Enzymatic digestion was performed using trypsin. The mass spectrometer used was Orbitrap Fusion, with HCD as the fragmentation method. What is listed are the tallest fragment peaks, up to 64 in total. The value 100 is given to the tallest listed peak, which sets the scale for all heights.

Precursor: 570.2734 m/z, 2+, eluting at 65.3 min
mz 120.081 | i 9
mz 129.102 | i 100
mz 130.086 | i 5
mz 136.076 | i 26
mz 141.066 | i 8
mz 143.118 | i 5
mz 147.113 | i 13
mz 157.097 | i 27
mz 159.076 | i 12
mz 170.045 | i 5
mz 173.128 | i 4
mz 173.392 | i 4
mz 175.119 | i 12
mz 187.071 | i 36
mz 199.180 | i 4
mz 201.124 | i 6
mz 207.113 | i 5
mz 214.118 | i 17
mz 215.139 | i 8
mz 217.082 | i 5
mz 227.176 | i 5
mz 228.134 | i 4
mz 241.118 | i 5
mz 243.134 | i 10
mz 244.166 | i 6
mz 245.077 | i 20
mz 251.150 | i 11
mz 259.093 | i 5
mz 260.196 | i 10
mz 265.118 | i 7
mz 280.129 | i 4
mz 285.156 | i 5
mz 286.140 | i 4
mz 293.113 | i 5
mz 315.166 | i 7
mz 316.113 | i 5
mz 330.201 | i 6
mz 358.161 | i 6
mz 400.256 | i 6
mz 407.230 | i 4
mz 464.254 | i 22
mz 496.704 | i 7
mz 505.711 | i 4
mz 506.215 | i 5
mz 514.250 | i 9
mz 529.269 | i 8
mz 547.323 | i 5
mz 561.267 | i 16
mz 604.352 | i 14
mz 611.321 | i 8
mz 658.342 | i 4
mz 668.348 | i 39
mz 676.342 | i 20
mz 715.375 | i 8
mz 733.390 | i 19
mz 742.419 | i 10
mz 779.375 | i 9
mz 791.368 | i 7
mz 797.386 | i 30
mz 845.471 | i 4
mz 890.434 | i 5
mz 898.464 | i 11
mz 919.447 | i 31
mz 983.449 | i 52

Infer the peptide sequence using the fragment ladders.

The neutral mass of the precursor (m/z 570.2734, 2+) is 1138.532 Da.

y ladder as read from the C-terminus, with water plus a proton (19.018) as the base:
y1 147.113: +128.095 = K
y2 260.196: +113.083 = L/I
y3 407.230: +147.034 = M(+15.99)
y4 464.254: +57.024 = G
y5 611.321: +147.067 = F
y6 668.348: +57.027 = G
y7 797.386: +129.038 = E
y(n) 983.449: +186.063 = maybe W, or A + D, or E + G; order not shown
The last y ion falls 156.09 short of MH+, which corresponds to maybe R, or G + V; order not shown

b series from the N-terminal end, starting value H+ (1.007):
b(n) 157.097: +156.090 = maybe R, or G + V; order not shown
b(n) 214.118: +57.021 = G

b 214.118 plus y 797.386 differs from the neutral mass plus two protons by 129.04 = E

What the steps support is [156.090]GEEGFGM(+15.99)LK; they leave the rest open. L = Leu or Ile.

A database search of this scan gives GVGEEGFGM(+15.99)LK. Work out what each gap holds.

156.090: GV, 156.090 by calculation
The whole peptide comes to 1138.533 Da, against 1138.532 measured.

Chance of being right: 99%
Identified fragments:
mz,ion
120.081,immonium F
129.102,a2
130.086,y1-NH3
147.113,y1
157.097,b2
159.076,internal GE-CO
187.071,internal GE
214.118,b3
259.093,internal EE
260.196,y2
286.140,internal VGE
316.113,internal GEE
400.256,y4-CH4SO
407.230,y3
464.254,y4
547.323,y5-CH4SO
561.267,precursor-H2O²⁺
611.321,y5
668.348,y6
733.390,y7-CH4SO
779.375,y7-H2O
797.386,y7
919.447,y9-CH4SO
983.449,y9